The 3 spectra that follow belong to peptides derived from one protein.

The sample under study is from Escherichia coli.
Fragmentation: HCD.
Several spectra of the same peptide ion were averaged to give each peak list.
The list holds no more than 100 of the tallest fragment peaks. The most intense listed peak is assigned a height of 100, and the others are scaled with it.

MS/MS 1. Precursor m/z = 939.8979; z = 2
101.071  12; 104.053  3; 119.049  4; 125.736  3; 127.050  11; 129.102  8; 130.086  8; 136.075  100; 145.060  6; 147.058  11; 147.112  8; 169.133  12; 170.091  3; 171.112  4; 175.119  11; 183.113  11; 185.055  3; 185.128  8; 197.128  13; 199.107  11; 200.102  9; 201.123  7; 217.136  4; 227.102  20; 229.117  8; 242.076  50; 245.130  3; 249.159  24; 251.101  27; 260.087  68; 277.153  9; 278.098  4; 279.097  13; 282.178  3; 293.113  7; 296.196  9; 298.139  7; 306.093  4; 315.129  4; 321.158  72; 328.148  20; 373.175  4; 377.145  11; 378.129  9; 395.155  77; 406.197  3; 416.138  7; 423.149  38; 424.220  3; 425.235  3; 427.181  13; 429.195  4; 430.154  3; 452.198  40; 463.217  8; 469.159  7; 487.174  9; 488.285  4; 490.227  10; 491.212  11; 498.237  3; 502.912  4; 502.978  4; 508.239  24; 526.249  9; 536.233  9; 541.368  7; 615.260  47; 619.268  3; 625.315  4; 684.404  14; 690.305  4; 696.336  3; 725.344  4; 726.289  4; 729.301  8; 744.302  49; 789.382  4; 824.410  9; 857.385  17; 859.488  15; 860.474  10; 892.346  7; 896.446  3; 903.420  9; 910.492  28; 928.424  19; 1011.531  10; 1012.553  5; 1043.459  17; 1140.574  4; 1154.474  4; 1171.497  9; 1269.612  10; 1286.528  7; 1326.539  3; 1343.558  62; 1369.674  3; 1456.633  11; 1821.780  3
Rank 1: GSDYIGDQDAIEYMCK[Propionamide]
Estimated confidence: confident, 99%
Interpreted peaks:
mz,ion
136.075,imm Y
395.155,a4+
321.158,y2+
260.087,b3+
1343.558,y11+
242.076,b3-H2O+
744.302,y5+
615.260,y4+
452.198,y3+
423.149,b4+
251.101,internal DY-CO
249.159,internal YI-CO
508.239,a5+
928.424,y7+
857.385,y6+
279.097,internal DY
101.071,imm Q
127.050,b2-H2O+
1456.633,y12+
277.153,internal YI
536.233,b5+
1171.497,y9+
185.128,internal AI
416.138,internal GDQD
293.113,internal EY
1286.528,y10+
201.123,y1-NH3+
145.060,b2+
726.289,y5-H2O+
1154.474,y9-NH3+
315.129,internal QDA
171.112,internal IG
429.195,internal DAIE
406.197,internal IEY
430.154,internal DQDA
104.053,imm M
1326.539,y11-NH3+

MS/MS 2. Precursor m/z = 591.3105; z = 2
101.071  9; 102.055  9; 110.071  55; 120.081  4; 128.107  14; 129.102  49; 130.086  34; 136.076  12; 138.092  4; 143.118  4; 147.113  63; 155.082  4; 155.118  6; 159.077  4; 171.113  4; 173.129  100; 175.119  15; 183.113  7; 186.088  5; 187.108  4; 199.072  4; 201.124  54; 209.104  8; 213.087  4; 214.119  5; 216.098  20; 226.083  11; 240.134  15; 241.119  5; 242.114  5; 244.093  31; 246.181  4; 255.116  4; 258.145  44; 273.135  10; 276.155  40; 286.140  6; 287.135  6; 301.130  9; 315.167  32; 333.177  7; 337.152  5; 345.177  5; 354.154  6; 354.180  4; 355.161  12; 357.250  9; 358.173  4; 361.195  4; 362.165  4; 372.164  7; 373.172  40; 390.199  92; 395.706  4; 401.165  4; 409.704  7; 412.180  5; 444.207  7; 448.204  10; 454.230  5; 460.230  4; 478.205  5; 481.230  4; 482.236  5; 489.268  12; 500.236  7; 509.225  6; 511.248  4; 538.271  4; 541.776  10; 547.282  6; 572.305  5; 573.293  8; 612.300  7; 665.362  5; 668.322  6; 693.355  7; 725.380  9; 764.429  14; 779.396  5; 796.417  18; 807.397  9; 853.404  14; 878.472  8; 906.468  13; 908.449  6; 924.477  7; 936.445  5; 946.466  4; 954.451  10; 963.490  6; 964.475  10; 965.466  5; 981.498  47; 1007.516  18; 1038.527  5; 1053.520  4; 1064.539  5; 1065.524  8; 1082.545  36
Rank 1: VTGQALTVNEK with a sodium ion in place of a proton (+21.982 Da); the site is not settled
Estimated confidence: confident, 99%
Interpreted peaks:
mz,ion
173.129,a2+
390.199,y7-NH3++
147.113,y1+
201.124,b2+
129.102,y1-H2O+
981.498,y9+
258.145,b3+
1082.545,y10+
130.086,y1-NH3+
315.167,internal TVN
796.417,y7+
240.134,b3-H2O+
906.468,y8-H2O+
541.776,y10++
964.475,y9-NH3+
101.071,imm Q
725.380,y6+
1065.524,y10-NH3+
612.300,y5+
183.113,b2-H2O+
924.477,y8+
963.490,y9-H2O+
287.135,internal TGQ
214.119,internal VN
1064.539,y10-H2O+
186.088,internal GQ
965.466,y9-NH3+ 13C
412.180,y3+
779.396,y7-NH3+
454.230,y8-NH3++
159.077,internal TG
511.248,y4+
358.173,internal TGQA

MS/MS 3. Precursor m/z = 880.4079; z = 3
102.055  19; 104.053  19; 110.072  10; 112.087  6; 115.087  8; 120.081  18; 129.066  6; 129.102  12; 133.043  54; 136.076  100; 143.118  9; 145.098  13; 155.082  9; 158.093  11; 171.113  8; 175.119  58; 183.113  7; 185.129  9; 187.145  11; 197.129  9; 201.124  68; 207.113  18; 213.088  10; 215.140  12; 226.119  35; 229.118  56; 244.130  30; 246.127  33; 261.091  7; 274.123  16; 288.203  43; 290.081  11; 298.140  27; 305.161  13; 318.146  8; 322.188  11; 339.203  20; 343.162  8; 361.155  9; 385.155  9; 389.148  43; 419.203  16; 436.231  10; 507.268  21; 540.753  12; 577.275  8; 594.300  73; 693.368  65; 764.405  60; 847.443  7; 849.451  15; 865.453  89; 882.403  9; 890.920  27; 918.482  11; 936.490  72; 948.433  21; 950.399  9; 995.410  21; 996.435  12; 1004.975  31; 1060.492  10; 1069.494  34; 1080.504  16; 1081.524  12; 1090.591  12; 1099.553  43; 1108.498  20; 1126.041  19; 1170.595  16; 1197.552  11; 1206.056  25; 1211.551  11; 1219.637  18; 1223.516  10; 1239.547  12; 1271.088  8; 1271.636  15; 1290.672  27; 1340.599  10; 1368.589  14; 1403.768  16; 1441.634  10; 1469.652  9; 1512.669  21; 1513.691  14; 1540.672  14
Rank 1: VEC[Carbamidomethyl]LELDNLMETAYATAVSANFR with a sodium ion in place of a proton (+21.982 Da) (unlocalised)
Estimated confidence: confident, 99%
Interpreted peaks:
mz,ion
136.076,imm Y
865.453,y8+
594.300,y5+
936.490,y9+
201.124,a2+
693.368,y6+
764.405,y7+
175.119,y1+
229.118,b2+
133.043,imm C(cam)
1099.553,y10+
389.148,b3+
226.119,internal ATA-H2O
1069.494,y19++
246.127,internal C[Carbamidomethyl]L-CO
1004.975,y18++
244.130,internal ATA
1206.056,y21++
948.433,y17++
995.410,b8+
507.268,y4+
1512.669,a13+
1108.498,b9+
102.055,imm E
104.053,imm M
1126.041,y20++
120.081,imm F
419.203,y3-NH3+
1080.504,a9+
274.123,internal C[Carbamidomethyl]L
1170.595,y11+
1271.636,y12+
1513.691,a13+ 13C
1368.589,b11+
1540.672,b13+
305.161,y2-NH3+
1081.524,a9+ 13C
1239.547,b10+
290.081,internal EC[Carbamidomethyl]
158.093,y1-NH3+
322.188,y2+
1211.551,a10+
918.482,y9-H2O+
1060.492,y19-H2O++
1340.599,a11+
436.231,y3+
143.118,internal AV-CO
361.155,a3+
171.113,internal AV
577.275,y5-NH3+
847.443,y8-H2O+
261.091,internal ME
112.087,imm R-NH3

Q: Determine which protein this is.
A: Succinate dehydrogenase flavoprotein subunit (sdhA, P0AC41).

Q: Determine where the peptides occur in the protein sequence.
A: GSDYIGDQDAIEYMCK (75-90), VTGQALTVNEK (364-374), VECLELDNLMETAYATAVSANFR (511-533).

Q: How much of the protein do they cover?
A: The peptides cover 50 of the 588 residues, i.e. 9%.